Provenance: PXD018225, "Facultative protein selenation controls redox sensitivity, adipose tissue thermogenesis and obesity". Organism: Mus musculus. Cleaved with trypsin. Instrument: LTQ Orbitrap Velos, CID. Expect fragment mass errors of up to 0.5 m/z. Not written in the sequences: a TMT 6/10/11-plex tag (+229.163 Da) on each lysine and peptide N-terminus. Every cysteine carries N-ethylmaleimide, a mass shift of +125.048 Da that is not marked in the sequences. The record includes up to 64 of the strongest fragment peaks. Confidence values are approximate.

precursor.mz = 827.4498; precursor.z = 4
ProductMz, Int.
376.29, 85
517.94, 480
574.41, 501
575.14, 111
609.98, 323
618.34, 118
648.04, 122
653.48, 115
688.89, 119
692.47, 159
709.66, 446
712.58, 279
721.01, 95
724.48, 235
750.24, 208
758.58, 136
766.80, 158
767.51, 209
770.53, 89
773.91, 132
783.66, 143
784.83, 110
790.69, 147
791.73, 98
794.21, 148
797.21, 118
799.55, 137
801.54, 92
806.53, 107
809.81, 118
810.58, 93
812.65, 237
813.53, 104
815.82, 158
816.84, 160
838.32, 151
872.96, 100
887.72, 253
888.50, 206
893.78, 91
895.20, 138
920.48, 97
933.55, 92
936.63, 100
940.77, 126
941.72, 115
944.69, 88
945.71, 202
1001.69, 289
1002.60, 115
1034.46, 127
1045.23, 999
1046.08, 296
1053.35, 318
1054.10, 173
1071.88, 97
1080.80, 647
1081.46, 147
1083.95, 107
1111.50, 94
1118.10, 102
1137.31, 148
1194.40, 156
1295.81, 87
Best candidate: HPLDEVNLASCQLDPAGLHTLMPVLLR, fairly high
Modified residues: only the fixed ones
Chemical formula: C144[13C]4H241N38[15N]O42S2
Calculated mass: 3305.7467 Da
Error: +7.1 ppm
Share of listed intensity explained: 44%
Protein match: NLR family member X1 (Nlrx1, Q3TL44)
Taxon: Mus musculus
Neutral mass: 3305.770 Da
Residues the ladder does not order: H1-D4, E5-V6, Q12-D14, P15-R27
What each peak is: 1045.23 [y18 2+] | 1080.80 [y19 2+] | 574.41 [b8 2+] | 517.94 [b7 2+] | 709.66 [y13 2+] | 609.98 [b9 2+] | 1001.69 [y17 2+] | 887.72 [y16 2+] | 945.71 [b14 2+] | 692.47 [b4] | 1194.40 [y21 2+] | 1137.31 [y20 2+] | 1034.46 [b7] | 653.48 [b10 2+] | 936.63 [b14-H2O 2+ or b23 3+] | 920.48 [b6] | 721.01 [y19 3+]